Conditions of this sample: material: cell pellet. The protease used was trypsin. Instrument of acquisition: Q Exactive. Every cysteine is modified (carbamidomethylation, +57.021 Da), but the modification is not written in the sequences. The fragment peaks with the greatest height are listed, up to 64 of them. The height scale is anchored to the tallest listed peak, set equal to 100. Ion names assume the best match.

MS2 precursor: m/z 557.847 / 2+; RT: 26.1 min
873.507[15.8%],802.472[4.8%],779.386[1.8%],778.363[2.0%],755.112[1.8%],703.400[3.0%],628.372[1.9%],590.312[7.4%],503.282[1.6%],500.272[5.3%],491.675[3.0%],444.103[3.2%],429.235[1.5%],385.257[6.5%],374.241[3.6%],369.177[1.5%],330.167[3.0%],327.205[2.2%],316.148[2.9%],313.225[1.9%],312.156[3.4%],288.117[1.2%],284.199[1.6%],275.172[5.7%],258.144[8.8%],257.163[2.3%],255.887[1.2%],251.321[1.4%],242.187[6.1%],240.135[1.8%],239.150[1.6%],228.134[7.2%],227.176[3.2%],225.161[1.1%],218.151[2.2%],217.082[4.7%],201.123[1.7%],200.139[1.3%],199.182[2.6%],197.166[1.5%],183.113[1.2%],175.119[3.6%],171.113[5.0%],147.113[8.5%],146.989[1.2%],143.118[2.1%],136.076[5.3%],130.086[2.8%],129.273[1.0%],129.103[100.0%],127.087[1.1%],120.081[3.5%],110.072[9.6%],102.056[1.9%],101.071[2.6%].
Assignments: y1 147.113, y2 275.172, y3 374.241, y4 503.282, y5 590.312, y6 703.400, y7 802.472, y8 873.507, b2 242.187, b3 313.225, y1-18 129.103, y1-17 130.086, y2-18 257.163, y2-17 258.144, b2-17 225.161, internal AVI 284.199, internal ISE-18 312.156, internal SEV 316.148, internal ISE 330.167, internal VISE 429.235, imm. Q 101.071, imm. E 102.056
Best candidate: LKAVISEVQK (secure, 99%)
PTMs: none; Calculated mass: 1113.6758 Da; Explained intensity: 67%; Cleavages seen: 8 of 9; Precursor neutral mass: 1113.679 Da; Stretches of unproven order: L1-K2